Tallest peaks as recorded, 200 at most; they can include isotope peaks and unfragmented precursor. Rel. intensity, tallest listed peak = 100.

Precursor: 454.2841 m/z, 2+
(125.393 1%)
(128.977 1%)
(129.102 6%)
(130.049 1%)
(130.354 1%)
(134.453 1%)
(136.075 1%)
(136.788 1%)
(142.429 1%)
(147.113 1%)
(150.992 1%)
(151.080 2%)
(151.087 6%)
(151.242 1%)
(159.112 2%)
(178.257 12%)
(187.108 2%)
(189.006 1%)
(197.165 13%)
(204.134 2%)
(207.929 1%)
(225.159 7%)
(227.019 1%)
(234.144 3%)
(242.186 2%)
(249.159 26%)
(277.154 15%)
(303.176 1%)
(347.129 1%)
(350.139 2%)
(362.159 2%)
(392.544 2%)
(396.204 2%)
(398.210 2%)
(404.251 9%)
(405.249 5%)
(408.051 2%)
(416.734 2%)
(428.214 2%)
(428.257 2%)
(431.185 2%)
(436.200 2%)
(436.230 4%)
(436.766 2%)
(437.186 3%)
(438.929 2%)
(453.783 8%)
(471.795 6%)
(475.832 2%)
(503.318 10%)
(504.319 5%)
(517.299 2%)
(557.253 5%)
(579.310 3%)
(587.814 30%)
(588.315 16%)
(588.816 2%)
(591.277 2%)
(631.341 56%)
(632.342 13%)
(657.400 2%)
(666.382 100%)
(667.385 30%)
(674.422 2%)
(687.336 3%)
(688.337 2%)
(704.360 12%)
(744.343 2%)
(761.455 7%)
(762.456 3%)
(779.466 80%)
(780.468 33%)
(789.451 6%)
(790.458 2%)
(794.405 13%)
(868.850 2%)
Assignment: KIYVGLSK
Certainty: 99%
Mods: none
Chemical formula: C43H74N10O11
Calculated mass: 906.5539 Da
Mass error: -0.2 ppm
Intensity explained: 56%
Protein's organism: Homo sapiens
Order not fixed by the main ion series: G5-L6
Labelled peaks:
y6 666.382
y7 779.466
y7 M+1 780.468
y6 M+1 667.385
internal IY-CO 249.159
internal IY 277.154
y5 503.318
y4 404.251
b2-NH3 225.159
b7 761.455
y1-H2O 129.102
b3 405.249
y5 M+1 504.319
y2 234.144
b7 M+1 762.456
b6 674.422
b2 242.186
b6-NH3 657.400
imm(Y) 136.075
y1 147.113

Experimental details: The specimen is from Homo sapiens. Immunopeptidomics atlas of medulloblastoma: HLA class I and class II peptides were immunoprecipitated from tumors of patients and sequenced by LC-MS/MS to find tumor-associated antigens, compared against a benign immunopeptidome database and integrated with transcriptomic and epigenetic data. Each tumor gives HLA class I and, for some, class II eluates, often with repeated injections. Conditions of this sample: material: brain tumor tissue; clinical group: medulloblastoma; extract: HLA class I immunoprecipitation (W6/32). Undigested sample; no protease applied. For these measurements the instrument was Orbitrap Fusion Lumos and fragmentation was done by CID.